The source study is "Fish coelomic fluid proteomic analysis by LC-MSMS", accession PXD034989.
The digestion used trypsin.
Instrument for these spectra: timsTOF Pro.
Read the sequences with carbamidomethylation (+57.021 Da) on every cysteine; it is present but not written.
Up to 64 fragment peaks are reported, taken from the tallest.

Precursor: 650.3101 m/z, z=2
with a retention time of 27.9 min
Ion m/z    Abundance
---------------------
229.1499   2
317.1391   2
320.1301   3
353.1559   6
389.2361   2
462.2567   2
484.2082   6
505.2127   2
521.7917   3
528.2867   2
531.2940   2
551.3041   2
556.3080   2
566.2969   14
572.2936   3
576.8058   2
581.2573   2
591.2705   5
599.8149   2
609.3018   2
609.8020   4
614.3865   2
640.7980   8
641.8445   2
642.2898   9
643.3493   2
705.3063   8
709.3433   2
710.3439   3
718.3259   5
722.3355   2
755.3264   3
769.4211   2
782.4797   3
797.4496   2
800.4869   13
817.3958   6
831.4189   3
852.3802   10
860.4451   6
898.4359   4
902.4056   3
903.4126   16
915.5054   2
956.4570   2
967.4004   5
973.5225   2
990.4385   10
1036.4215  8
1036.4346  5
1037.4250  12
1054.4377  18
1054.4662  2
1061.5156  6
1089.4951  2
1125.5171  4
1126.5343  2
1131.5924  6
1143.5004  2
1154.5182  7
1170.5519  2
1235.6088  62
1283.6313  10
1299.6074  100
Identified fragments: 1299.61 p | 1054.44 b9 | 1037.43 b9-NH3 | 990.44 b9-CH4SO | 852.38 b7 | 705.31 b6 | 353.16 b6²⁺ | 484.21 b8²⁺ | 1036.43 b9-H2O | 591.27 b4 | 967.40 b8 | 1125.52 y10-H2O | 1089.50 b10-CH4SO | 229.15 y2-NH3 | 1143.50 y10 | 709.34 y7
First choice: RTWM[Oxidation]GGFDSVK, 0.99
Molecular formula: C57H86N16O17S; Precursor error: -1.6 ppm; Intensity explained: 43%; Bond coverage: 6 of 10; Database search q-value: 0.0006; Source protein: Galactose-specific lectin nattectin-like (LOC116046602, A0A8C9Z694)